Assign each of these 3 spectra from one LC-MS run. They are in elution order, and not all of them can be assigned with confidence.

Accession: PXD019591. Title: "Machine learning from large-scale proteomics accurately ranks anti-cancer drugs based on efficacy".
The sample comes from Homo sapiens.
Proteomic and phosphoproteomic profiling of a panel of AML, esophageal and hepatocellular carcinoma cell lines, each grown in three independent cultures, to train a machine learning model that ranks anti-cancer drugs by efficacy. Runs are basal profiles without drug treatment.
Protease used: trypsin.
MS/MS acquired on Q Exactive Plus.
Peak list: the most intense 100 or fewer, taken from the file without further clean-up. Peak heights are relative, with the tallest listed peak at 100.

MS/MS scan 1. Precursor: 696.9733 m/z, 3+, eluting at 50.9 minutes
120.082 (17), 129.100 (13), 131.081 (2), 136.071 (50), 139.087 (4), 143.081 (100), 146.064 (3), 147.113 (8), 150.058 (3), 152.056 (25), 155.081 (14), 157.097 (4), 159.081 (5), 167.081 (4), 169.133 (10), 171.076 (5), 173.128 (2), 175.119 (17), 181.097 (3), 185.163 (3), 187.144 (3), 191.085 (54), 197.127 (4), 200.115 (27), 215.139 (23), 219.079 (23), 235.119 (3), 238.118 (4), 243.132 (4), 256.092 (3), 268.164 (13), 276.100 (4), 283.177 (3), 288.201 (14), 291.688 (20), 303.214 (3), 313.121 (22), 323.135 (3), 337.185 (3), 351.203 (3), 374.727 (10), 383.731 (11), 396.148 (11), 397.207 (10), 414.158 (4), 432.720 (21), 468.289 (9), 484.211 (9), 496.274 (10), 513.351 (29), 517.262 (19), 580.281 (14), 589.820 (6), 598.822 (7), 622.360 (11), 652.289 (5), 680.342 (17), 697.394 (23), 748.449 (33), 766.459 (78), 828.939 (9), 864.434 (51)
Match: SMGTGDT[+79.9663]PGLEVPSS[+79.9663]PLRK, 0.55 / SMGT[+79.9663]GDTPGLEVPSS[+79.9663]PLRK, 0.15 / SMGTGDT[+79.9663]PGLEVPS[+79.9663]SPLRK, 0.10
Fragment ions, taking the likeliest candidate: 147.113 is y1 | 191.085 is a2 | 219.079 is b2 | 268.164 is internal PGL | 276.100 is b3 | 291.688 is y5-H3PO4 2+ | 303.214 is y2 | 383.731 is y7-H3PO4 2+ | 397.207 is internal PGLE | 432.720 is y7 2+ | 496.274 is internal PGLEV | 513.351 is y4 | 680.342 is y5 | 766.459 is y7-H3PO4 | 864.434 is y7

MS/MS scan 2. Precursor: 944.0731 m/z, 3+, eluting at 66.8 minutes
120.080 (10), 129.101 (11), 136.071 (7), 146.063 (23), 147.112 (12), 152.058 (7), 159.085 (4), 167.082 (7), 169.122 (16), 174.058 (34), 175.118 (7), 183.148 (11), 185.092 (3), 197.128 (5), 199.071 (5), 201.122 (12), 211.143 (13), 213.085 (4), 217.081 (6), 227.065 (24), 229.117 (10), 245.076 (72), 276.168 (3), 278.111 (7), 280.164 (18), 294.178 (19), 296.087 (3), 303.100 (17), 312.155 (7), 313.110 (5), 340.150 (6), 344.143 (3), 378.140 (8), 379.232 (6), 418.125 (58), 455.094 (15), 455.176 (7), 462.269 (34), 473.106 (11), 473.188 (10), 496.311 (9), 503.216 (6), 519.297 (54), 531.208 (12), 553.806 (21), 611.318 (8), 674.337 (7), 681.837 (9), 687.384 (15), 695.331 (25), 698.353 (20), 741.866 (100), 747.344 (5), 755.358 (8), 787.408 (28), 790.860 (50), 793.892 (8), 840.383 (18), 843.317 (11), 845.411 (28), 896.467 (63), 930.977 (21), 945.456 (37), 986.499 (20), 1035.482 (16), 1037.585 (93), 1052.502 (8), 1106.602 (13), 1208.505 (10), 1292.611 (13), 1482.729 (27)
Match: [+42.0106]-MEDLDQS[+79.9663]PLVSSSDS[+79.9663]PPRPQPAFK, 0.99
Fragment ions: 120.080 is Imm-F | 129.101 is y1-H2O | 146.063 is a1 | 147.112 is y1 | 174.058 is b1 | 183.148 is internal PL-CO | 201.122 is internal DL-CO | 211.143 is internal PL | 217.081 is internal ED-CO | 227.065 is internal ED-H2O | 229.117 is internal DL | 245.076 is internal ED | 276.168 is y2-H2O | 294.178 is y2 | 303.100 is b2 | 344.143 is internal DLD | 378.140 is internal S[+79.9663]PL | 418.125 is b3 | 462.269 is y4 | 473.188 is internal EDLD | 503.216 is a4 | 519.297 is y9 2+ | 531.208 is b4 | 553.806 is y10-H3PO4 2+ | 611.318 is y11-H3PO4 2+ | 687.384 is y6 | 698.353 is y13-H3PO4 2+ | 741.866 is y14-H3PO4 2+ | 747.344 is y13 2+ | 790.860 is y14 2+ | 840.383 is y15 2+ | 843.317 is b7-H3PO4 | 896.467 is y17-H3PO4 2+ | 1037.585 is y9 | 1106.602 is y10-H3PO4 | 1482.729 is y14-H3PO4

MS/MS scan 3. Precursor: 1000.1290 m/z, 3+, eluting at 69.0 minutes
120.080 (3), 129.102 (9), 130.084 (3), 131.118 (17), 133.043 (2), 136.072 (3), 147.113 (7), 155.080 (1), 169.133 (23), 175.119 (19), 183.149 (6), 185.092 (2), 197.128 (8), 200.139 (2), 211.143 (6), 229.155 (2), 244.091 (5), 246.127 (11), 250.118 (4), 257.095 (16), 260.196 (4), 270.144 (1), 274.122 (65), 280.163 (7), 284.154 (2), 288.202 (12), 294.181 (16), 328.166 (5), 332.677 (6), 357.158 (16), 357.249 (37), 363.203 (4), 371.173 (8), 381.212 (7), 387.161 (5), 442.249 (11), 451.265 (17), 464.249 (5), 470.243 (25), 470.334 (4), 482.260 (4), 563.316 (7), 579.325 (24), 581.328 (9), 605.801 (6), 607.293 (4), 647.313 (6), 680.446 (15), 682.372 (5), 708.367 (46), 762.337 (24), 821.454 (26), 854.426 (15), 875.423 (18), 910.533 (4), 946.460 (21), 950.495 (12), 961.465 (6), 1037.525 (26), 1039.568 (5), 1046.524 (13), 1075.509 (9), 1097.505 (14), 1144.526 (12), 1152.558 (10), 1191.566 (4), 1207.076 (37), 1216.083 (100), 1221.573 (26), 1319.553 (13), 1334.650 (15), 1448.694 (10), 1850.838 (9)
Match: IC[+57.0215]PVPPVSTVTGDENIS[+79.9663]DSEIEQYLR, 0.99
Fragment ions: 133.043 is Imm-C(cam) | 169.133 is internal PV-CO | 175.119 is y1 | 197.128 is internal PV | 244.091 is internal EN | 246.127 is a2 | 274.122 is b2 | 288.202 is y2 | 294.181 is internal PVP | 357.158 is internal C[+57.0215]PV | 371.173 is b3 | 381.212 is internal PPVS | 442.249 is a4 | 451.265 is y3 | 470.243 is b4 | 482.260 is internal PPVST | 579.325 is y4 | 581.328 is internal PPVSTV | 708.367 is y5 | 821.454 is y6 | 950.495 is y7 | 1037.525 is y8 | 1152.558 is y9 | 1216.083 is y22-H3PO4 2+ | 1221.573 is y10-H3PO4 | 1319.553 is y10 | 1334.650 is y11-H3PO4 | 1448.694 is y12-H3PO4 | 1850.838 is y16-H3PO4